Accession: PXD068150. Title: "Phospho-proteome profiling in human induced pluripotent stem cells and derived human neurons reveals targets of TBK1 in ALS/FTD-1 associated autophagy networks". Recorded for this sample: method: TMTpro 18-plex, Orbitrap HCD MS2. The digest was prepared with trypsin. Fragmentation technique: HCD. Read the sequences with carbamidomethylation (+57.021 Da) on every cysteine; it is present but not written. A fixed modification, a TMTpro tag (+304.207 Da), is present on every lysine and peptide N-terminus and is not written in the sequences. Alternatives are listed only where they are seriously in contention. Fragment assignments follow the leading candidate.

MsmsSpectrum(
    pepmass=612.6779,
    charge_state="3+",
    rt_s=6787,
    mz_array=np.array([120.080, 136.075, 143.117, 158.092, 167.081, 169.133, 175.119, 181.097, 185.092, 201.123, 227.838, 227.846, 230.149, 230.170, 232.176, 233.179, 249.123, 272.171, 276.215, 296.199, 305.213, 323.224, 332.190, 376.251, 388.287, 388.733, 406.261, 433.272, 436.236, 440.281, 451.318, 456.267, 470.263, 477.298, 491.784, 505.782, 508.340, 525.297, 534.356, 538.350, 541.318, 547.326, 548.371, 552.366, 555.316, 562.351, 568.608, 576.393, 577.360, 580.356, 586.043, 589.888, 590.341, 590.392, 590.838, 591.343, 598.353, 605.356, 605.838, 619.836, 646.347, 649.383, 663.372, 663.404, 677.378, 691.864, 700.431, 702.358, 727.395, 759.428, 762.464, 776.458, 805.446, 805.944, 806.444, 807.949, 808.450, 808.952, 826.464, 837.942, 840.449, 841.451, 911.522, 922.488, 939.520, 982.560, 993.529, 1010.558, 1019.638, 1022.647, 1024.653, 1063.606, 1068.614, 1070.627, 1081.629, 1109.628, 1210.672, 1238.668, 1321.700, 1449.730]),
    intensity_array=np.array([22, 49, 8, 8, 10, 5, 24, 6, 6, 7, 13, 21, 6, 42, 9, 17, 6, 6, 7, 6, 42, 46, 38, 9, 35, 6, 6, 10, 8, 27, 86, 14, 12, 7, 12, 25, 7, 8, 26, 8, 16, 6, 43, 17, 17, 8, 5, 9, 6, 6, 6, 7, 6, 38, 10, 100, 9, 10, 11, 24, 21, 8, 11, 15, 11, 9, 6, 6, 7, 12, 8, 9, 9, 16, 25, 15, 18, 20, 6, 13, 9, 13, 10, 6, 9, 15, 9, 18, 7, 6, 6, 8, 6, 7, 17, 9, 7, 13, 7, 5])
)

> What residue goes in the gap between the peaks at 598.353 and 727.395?
Measured gap 129.042 versus residue mass 129.043: a match to glutamate (E).

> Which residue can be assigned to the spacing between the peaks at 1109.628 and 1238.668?
The spacing of 129.040 matches glutamate (E), whose residue mass is 129.043.

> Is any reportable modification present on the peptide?
Yes, the peptide bears oxidation on M9.

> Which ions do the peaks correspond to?
451.32 = y1, 598.35 = y2, 727.40 = y3, 826.46 = y4, 663.37 = b3, 332.19 = b3(2+), 776.46 = b4, 388.73 = b4(2+), 939.52 = b5, 470.26 = b5(2+), 1010.56 = b6, 505.78 = b6(2+), 1109.63 = b7, 555.32 = b7(2+), 1238.67 = b8, 619.84 = b8(2+), 534.36 = y2-64, 762.46 = y4-64, 808.45 = y4-18, 646.35 = b3-17, 759.43 = b4-17, 922.49 = b5-17, 993.53 = b6-17, 1321.70 = b9-64, 911.52 = a5, 982.56 = a6, 1081.63 = a7, 1210.67 = a8, 591.34 = p-64(3+), 136.08 = Y immonium, 305.21 = tag ion

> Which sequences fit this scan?
* RSDLYAVEM[Oxidation]K 0.99

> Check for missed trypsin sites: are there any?
1 missed: after R1.